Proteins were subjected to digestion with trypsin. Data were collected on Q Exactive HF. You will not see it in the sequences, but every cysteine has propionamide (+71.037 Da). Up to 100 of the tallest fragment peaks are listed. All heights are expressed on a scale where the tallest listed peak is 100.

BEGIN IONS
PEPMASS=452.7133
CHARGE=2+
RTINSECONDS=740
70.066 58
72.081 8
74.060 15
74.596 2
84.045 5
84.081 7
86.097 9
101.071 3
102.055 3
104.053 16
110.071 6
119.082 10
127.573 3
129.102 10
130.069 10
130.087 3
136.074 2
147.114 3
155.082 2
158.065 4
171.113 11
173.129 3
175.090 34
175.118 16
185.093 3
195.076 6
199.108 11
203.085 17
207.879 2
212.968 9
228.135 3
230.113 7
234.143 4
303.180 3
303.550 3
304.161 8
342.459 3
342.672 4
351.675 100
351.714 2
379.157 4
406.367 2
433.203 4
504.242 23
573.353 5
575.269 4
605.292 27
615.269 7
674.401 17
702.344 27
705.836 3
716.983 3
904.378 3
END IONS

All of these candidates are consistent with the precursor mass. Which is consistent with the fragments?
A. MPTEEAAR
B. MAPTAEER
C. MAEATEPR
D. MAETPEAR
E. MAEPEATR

Result: B, MAPTAEER. Looking at matched b and y ions, we get 2 for A, 8 for B, 4 for C, 4 for D and 4 for E.

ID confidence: near certain, 99%
Marked peaks: P immonium (70.07) | T immonium (74.06) | E-18 immonium (84.05) | E immonium (102.06) | M immonium (104.05) | PT-28 internal (171.11) | a2 (175.09) | y1 (175.12) | PT internal (199.11) | b2 (203.09) | y2 (304.16) | y6-18^2 (342.67) | y6^2 (351.68) | y3 (433.20) | y4 (504.24) | y5 (605.29) | y6 (702.34)